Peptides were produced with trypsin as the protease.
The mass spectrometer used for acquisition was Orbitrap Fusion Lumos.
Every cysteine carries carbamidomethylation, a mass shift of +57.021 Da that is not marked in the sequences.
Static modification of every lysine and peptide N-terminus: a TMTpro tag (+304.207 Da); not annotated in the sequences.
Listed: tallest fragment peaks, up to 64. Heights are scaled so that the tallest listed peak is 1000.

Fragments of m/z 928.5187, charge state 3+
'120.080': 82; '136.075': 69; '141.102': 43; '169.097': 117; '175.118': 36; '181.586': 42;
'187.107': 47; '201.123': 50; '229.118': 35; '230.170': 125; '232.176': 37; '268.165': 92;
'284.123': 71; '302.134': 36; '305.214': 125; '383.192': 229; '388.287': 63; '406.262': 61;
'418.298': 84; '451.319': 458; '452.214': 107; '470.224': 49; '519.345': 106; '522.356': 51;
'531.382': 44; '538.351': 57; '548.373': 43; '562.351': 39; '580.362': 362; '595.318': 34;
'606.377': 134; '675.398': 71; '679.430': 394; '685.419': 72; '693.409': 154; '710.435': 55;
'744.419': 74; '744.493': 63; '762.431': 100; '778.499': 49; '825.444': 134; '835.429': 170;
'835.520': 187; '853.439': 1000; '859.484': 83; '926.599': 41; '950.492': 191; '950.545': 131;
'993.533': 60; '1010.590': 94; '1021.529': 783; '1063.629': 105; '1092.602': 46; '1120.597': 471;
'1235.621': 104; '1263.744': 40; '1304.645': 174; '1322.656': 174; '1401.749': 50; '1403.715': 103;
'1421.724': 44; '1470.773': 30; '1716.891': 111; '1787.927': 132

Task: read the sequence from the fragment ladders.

From precursor m/z 928.5187 and charge 3+, the neutral mass comes to 2782.534 Da.

Start at 19.018 (water plus a proton) and follow the y series from the C-terminus:
y1 451.319: +432.301 = K(+304.21)
y2 580.362: +129.043 = E
y3 679.430: +99.068 = V
y4 778.499: +99.069 = V
y5 835.520: +57.021 = G
y6 950.545: +115.025 = D
y7 1063.629: +113.084 = L/I
y9 1263.744: +200.115 = a mass that would fit L/I + S, or T + V
From the last y ion to the whole peptide (MH+): 1519.80 = an unread stretch

b ions, from the N-terminus, starting at a proton (1.007):
b1 406.262: +405.255 = T with the terminal +304.21
b2 519.345: +113.083 = L/I
b3 606.377: +87.032 = S
b4 693.409: +87.032 = S
b5 853.439: +160.030 = C(+57.02)
b6 950.492: +97.053 = P
b7 1021.529: +71.037 = A
b8 1120.597: +99.068 = V
b9 1235.621: +115.024 = D
b10 1322.656: +87.035 = S
b11 1421.724: +99.068 = V

Given the precursor mass, the b ion at 1421.724 and the y ion at 1263.744 break bonds that are 99.08 apart: V

Reading, N- to C-terminus: TLSSCPAVDSVV[200.115 Da]LDGVVEK (unresolved stretches are given as masses). Each L may be isoleucine.

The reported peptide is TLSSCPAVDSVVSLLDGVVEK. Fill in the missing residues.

200.115: SL, 200.116 by calculation
Calculated mass 2782.528 Da; observed 2782.534 Da.

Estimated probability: 0.99
Peaks accounted for: internal-PA-CO 141.102, internal-PA 169.097, internal-SV 187.107, internal-LS 201.123, internal-LD 229.118, internal-PAV 268.165, internal-VDS-H2O 284.123, internal-VDS 302.134, tag ion 305.214, internal-PAVD 383.192, b1 406.262, y1 451.319, internal-PAVDS 470.224, b2 519.345, y2-H2O 562.351, y2 580.362, b3 606.377, b4-H2O 675.398, y3 679.430, b4 693.409, y4 778.499, a5 825.444, b5-H2O 835.429, y5 835.520, b5 853.439, b6 950.492, y6 950.545, a7 993.533, b7 1021.529, y7 1063.629, a8 1092.602, b8 1120.597, b9 1235.621, y9 1263.744, b10-H2O 1304.645, b10 1322.656, b11-H2O 1403.715, b11 1421.724